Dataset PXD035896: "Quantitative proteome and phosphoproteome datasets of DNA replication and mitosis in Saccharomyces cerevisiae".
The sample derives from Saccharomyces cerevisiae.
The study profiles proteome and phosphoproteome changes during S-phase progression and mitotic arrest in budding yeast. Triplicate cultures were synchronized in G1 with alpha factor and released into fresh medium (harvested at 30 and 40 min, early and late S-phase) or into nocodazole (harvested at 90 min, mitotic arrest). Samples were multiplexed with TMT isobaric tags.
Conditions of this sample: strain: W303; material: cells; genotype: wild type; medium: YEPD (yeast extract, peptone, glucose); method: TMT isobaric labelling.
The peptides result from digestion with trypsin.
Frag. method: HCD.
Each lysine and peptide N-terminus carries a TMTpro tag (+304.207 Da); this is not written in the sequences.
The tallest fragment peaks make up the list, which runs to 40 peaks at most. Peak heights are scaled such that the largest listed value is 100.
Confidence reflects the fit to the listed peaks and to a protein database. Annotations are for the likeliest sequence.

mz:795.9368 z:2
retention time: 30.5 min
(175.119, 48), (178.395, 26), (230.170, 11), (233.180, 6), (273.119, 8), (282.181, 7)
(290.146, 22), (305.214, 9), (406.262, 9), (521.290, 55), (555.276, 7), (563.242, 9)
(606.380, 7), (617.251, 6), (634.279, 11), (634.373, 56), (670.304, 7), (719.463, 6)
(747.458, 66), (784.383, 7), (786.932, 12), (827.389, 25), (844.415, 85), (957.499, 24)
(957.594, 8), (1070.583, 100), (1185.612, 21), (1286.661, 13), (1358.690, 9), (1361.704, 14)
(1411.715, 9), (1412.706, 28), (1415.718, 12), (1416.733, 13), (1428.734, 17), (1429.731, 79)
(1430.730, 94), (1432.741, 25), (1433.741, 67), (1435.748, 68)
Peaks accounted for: 175.119 = y1 +R; 290.146 = y2 +D; 563.242 = y5 +SGE; 634.279 = y6 +A; 844.415 = y8 +PI; 957.499 = y9 +I; 1070.583 = y10 +I; 1185.612 = y11 +D; 406.262 = b1 +T; 521.290 = b2 +D; 634.373 = b3 +I; 747.458 = b4 +I; 957.594 = b6 +PI; 273.119 = y2-17; 617.251 = y6-17; 827.389 = y8-17; 606.380 = a3; 719.463 = a4; 786.932 = precursor-18(2+); 282.181 = internal PIA; 555.276 = internal PIASGE; 305.214 = whole tag
Match: TDIIPIASGEDR (very high, 99%)
PTMs: only the fixed ones | Cleavages seen: 8 of 11 | From protein: Ribosomal RNA-processing protein 15 (RRP15, Q06511) | Protein positions: 161-172 | Order taken from the database: P5-I6, S8-E10